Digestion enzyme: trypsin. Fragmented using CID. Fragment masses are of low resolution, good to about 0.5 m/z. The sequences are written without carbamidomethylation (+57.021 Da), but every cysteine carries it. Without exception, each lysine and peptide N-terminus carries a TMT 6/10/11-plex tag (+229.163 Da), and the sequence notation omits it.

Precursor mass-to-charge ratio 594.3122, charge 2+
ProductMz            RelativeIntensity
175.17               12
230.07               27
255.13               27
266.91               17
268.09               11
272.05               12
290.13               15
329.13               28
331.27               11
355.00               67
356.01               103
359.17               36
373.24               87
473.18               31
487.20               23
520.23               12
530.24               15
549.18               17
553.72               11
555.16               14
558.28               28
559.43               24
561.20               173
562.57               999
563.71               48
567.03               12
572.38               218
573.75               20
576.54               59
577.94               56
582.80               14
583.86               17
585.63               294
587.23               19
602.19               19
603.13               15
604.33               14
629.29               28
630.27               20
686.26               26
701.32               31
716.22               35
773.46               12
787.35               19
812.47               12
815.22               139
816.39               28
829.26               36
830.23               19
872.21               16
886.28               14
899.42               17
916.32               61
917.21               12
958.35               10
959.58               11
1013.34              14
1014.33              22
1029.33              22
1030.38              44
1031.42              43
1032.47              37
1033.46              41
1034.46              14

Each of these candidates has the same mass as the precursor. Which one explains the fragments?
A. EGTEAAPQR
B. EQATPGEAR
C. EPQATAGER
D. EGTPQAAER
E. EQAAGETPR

Best fit: E

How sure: 99%
Identified fragments:
y2-NH3: 255.13
y3-NH3: 356.01
b1: 359.17
y3: 373.24
b2: 487.20
b3: 558.28
b4: 629.29
b5: 686.26
y7: 701.32
b6: 815.22
b6 13C: 816.39
y8: 829.26
y8 13C: 830.23
b7: 916.32
b7 13C: 917.21